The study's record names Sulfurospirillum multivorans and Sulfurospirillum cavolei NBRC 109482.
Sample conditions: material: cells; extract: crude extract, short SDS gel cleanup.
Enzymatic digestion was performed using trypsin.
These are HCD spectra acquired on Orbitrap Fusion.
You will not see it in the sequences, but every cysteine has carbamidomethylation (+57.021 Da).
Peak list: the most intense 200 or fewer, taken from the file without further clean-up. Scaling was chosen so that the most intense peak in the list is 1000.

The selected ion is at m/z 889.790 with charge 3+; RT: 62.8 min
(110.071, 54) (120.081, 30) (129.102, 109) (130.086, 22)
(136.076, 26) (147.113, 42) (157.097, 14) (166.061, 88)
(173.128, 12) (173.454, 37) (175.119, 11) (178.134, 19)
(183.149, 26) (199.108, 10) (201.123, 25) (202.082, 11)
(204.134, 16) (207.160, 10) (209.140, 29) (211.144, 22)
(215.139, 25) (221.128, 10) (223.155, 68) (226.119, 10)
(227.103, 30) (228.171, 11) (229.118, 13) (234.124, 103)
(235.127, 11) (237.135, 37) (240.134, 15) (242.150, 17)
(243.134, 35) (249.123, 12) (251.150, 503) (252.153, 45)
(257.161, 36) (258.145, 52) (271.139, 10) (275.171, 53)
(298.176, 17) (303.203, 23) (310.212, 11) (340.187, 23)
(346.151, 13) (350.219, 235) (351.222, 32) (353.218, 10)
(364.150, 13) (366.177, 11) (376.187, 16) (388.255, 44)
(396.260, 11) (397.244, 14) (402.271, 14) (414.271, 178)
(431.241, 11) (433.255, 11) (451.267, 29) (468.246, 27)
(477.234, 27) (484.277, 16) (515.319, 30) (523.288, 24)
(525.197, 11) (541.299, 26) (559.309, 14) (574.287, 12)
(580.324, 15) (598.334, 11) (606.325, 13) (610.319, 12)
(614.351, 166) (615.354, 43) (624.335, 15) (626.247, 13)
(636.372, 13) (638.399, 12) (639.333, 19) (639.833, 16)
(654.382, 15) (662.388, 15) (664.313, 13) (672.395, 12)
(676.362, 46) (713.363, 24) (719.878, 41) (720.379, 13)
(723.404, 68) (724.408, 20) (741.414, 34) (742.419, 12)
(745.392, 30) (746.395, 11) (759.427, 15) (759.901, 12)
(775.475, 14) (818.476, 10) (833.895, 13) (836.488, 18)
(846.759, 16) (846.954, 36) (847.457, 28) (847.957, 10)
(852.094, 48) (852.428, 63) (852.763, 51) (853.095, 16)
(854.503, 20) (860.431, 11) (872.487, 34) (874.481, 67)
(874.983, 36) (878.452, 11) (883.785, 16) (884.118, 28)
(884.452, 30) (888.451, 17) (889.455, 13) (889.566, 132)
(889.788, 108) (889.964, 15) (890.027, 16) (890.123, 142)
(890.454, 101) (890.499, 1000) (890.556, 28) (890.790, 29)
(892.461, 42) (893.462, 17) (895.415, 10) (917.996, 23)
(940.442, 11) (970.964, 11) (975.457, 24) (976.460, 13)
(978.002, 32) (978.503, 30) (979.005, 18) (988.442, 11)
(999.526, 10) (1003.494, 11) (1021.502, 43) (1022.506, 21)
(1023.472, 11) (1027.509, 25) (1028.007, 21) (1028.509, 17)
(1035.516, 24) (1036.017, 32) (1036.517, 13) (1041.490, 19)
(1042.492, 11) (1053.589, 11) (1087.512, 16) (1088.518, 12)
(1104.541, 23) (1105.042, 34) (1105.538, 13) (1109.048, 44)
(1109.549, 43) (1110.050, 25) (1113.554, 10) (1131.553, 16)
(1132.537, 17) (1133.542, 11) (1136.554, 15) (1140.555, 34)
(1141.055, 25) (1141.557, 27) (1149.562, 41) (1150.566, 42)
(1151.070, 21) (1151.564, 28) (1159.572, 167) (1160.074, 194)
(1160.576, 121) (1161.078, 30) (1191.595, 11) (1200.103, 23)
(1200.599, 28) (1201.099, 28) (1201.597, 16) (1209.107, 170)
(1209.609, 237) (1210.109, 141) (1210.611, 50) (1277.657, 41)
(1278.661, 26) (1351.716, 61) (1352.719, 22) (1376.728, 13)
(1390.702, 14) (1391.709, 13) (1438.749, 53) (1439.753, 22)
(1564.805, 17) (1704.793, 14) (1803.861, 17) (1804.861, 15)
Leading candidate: LHVTFDFDKSTVKQEFMPEIQK 99%
Modified residues: none; Monoisotopic mass: 2666.3414 Da; Cleavages seen: 19 of 21; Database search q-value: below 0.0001; Protein: Outer membrane peptidoglycan-binding protein (SMUL_2633, A0AA86ANZ5); Taxon: Sulfurospirillum multivorans; Measured neutral mass: 2666.348 Da; Residues the ladder does not order: S10-T11, P18-E19
Fragment matches:
110.071: imm(H)
120.081: imm(F)
129.102: y(1)-H2O
130.086: y(1)-NH3
147.113: y(1)
173.128: int VT-CO
199.108: int PE-CO
201.123: int VT
209.140: int HV-CO
215.139: int EI-CO
221.128: int TF-CO
223.155: a(2)
227.103: int PE
228.171: int VK
237.135: int HV
242.150: int IQ
243.134: int EI
249.123: int TF
251.150: b(2)
252.153: b(2) isotope
257.161: y(2)-H2O
258.145: y(2)-NH3
275.171: y(2)
340.187: int PEI
350.219: b(3)
351.222: b(3) isotope
364.150: int TFD
388.255: y(3)
433.255: b(4)-H2O
451.267: b(4)
468.246: int PEIQ
525.197: int FDFD
580.324: b(5)-H2O
598.334: b(5)
614.351: y(5)
615.354: y(5) isotope
639.333: y(10)++
639.833: y(10)++ isotope
713.363: b(6)
745.392: y(6)
746.395: y(6) isotope
759.901: b(13)++
846.954: y(14)++
847.457: y(14)++ isotope
847.957: y(14)++ 2nd isotope
852.094: y(21)+++
852.428: y(21)+++ isotope
852.763: y(21)+++ 2nd isotope
853.095: y(21)+++ 3rd isotope
860.431: b(7)
883.785: precursor-H2O+++
884.118: precursor-H2O+++ isotope
884.452: precursor-H2O+++ 2nd isotope
889.788: precursor+++
890.123: precursor+++ isotope
890.454: precursor+++ 2nd isotope
890.790: precursor+++ 3rd isotope
892.461: y(7)
893.462: y(7) isotope
975.457: b(8)
976.460: b(8) isotope
978.002: y(16)++
978.503: y(16)++ isotope
979.005: y(16)++ 2nd isotope
1003.494: y(8)-H2O
1021.502: y(8)
1022.506: y(8) isotope
1027.509: b(17)++
1028.007: b(17)++ isotope
1028.509: b(17)++ 2nd isotope
1035.516: y(17)++
1036.017: y(17)++ isotope
1036.517: y(17)++ 2nd isotope
1109.048: y(18)++
1109.549: y(18)++ isotope
1110.050: y(18)++ 2nd isotope
1131.553: y(9)-H2O
1132.537: y(9)-NH3
1133.542: y(9)-NH3 isotope
1140.555: b(19)++
1141.055: b(19)++ isotope
1141.557: b(19)++ 2nd isotope
1149.562: y(9)
1150.566: y(19)-H2O++
1151.070: y(19)-H2O++ isotope
1151.564: y(19)-H2O++ 2nd isotope
1159.572: y(19)++
1160.074: y(19)++ isotope
1160.576: y(19)++ 2nd isotope
1161.078: y(19)++ 3rd isotope
1200.103: y(20)-H2O++
1200.599: y(20)-H2O++ isotope
1201.099: y(20)-H2O++ 2nd isotope
1201.597: y(20)-H2O++ 3rd isotope
1209.107: y(20)++
1209.609: y(20)++ isotope
1210.109: y(20)++ 2nd isotope
1210.611: y(20)++ 3rd isotope
1277.657: y(10)
1278.661: y(10) isotope
1376.728: y(11)
1390.702: b(12)
1391.709: b(12) isotope
1564.805: y(13)